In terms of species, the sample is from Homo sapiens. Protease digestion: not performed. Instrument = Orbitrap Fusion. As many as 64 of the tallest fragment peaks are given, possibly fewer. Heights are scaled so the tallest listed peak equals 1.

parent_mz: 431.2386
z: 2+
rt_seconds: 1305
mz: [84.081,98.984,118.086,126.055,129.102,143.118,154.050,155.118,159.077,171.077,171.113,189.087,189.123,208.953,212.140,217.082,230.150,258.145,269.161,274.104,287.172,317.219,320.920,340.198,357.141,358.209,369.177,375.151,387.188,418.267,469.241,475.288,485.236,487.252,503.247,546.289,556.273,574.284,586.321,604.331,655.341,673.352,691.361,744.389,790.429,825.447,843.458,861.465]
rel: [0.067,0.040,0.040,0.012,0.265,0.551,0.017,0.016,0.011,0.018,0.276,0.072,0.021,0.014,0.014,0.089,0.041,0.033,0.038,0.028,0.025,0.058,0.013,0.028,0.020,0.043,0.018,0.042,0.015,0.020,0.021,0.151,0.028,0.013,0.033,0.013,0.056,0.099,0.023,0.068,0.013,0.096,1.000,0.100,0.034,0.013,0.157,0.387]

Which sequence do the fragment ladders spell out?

The precursor has m/z 431.2386 and charge 2+, which gives a neutral mass of 860.463 Da.

From the C-terminus, the y series, with water plus one proton (19.018) as its origin:
y1 118.086: +99.068 = V
y2 189.123: +71.037 = A
y3 317.219: +128.096 = K
y4 418.267: +101.048 = T
y5 475.288: +57.021 = G
y6 604.331: +129.043 = E
y7 691.361: +87.030 = S
y8 790.429: +99.068 = V
Final y -> MH+: 71.04 = A

b ladder, starting at 1.007 for a proton, read from the N-terminus:
b2 171.113: +170.106 = possibly A + V, or G + L/I (order not shown)
b3 258.145: +87.032 = S
b4 387.188: +129.043 = E
b(n) 673.352: +286.164 = an unassigned stretch
b(n) 744.389: +71.037 = A
From the last b ion up to MH+ less water: 99.07 = V

The peptide AVSEGTKAV is the match, with a theoretical mass of 860.460 Da.

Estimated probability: 99%
Explained peaks: 691.361 [y7] | 143.118 [a2] | 861.465 [precursor] | 171.113 [b2] | 475.288 [y5] | 744.389 [b8] | 673.352 [b7] | 217.082 [internal-SE] | 189.087 [internal-SE-CO] | 604.331 [y6] | 84.081 [immonium K-NH3] | 317.219 [y3] | 358.209 [internal-GTKA] | 375.151 [internal-SEGT] | 230.150 [a3] | 118.086 [y1] | 269.161 [internal-GTK-H2O] | 790.429 [y8] | 258.145 [b3] | 274.104 [internal-SEG] | 287.172 [internal-GTK] | 586.321 [y6-H2O] | 189.123 [y2] | 418.267 [y4] | 369.177 [b4-H2O] | 387.188 [b4] | 655.341 [b7-H2O] | 159.077 [internal-GT]